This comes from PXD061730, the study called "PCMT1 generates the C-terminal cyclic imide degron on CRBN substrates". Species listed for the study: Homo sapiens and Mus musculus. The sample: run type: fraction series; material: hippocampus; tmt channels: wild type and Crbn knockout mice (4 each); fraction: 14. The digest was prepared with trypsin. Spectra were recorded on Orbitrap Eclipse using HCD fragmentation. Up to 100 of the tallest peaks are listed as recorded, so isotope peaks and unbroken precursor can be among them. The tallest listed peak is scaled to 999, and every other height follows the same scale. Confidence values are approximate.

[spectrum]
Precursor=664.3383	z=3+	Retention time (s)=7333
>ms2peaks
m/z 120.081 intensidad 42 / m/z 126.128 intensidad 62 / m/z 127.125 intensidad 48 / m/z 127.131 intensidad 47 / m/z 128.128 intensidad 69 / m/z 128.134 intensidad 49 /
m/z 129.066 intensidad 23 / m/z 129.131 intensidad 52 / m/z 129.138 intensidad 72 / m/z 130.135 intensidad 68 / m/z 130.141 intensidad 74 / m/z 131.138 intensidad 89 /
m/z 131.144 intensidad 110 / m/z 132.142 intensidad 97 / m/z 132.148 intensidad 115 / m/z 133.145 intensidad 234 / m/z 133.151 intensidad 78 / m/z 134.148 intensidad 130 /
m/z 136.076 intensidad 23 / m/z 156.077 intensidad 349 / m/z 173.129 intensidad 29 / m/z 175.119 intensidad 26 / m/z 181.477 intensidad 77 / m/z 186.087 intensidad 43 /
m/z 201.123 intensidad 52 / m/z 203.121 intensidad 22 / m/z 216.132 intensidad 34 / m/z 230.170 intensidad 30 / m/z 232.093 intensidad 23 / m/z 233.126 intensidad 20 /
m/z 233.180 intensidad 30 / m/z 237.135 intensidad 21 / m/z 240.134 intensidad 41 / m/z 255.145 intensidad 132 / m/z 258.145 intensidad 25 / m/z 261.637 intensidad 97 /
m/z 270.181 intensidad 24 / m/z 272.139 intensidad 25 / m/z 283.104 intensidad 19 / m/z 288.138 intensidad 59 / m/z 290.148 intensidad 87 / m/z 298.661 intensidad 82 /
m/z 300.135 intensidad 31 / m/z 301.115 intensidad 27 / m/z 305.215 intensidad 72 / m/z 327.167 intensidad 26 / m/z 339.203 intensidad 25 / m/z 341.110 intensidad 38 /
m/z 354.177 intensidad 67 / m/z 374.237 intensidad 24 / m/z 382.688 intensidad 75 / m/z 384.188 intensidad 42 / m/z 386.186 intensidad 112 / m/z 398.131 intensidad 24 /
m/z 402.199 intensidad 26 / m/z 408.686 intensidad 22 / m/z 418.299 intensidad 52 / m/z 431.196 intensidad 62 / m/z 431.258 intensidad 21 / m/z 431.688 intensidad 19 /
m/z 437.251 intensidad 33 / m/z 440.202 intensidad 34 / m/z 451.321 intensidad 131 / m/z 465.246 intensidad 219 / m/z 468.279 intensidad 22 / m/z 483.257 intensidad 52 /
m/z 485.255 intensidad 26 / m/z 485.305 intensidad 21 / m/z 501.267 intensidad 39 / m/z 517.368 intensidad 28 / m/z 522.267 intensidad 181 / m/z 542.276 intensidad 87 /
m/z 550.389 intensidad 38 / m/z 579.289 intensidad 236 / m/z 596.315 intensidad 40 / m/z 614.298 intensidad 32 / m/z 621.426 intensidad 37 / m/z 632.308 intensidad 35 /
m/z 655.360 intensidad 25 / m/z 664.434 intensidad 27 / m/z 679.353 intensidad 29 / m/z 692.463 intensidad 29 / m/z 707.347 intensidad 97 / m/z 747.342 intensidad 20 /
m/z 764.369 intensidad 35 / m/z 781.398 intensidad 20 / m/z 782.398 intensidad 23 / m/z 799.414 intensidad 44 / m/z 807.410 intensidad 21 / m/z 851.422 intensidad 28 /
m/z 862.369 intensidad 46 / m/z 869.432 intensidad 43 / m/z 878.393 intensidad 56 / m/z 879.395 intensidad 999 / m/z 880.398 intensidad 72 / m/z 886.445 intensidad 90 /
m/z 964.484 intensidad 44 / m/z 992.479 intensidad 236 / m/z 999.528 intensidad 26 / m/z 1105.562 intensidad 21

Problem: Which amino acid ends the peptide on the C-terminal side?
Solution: The residue is histidine (H).

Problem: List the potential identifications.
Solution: [TMTpro]-C[Carbamidomethyl]GGQGDLLSGSLGVMVH
Estimated confidence: confident, 99%

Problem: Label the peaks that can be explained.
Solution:
y1	156.077
y2	255.145
y3	386.186
y4	485.255
y5	542.276
y6	655.360
y8	799.414
y9	886.445
y10	999.528
b1	465.246
b2	522.267
b3	579.289
b4	707.347
b5	764.369
b6	879.395
b7	992.479
b8	1105.562
y2-H2O	237.135
y8-H2O	781.398
b5-NH3	747.342
b6-NH3	862.369
a1	437.251
a4	679.353
a7	964.484
LS-CO internal	173.129
GQ internal	186.087
LS internal	201.123
SGS internal	232.093
LSG-H2O internal	240.134
LSG internal	258.145
LGV internal	270.181
GVM internal	288.138
QGD internal	301.115
whole tag	305.215
reporter	126.128
reporter	127.125
reporter	127.131
reporter	128.128
reporter	128.134
reporter	129.131
reporter	129.138
reporter	130.135
reporter	130.141
reporter	131.138
reporter	131.144
reporter	132.142
reporter	132.148
reporter	133.145
reporter	133.151
reporter	134.148
b6 isotope	880.398

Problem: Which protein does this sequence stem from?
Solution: ATP-dependent (S)-NAD(P)H-hydrate dehydratase (Naxd, Q9CZ42, Mus musculus), residues 266 to 282.

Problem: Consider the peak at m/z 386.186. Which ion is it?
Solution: The peak at m/z 386.186 is assigned to y3, which represents the last 3 residues (MVH), charge 1+.

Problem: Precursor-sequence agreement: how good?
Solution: Expected m/z 664.3385; deviation -0.3 ppm.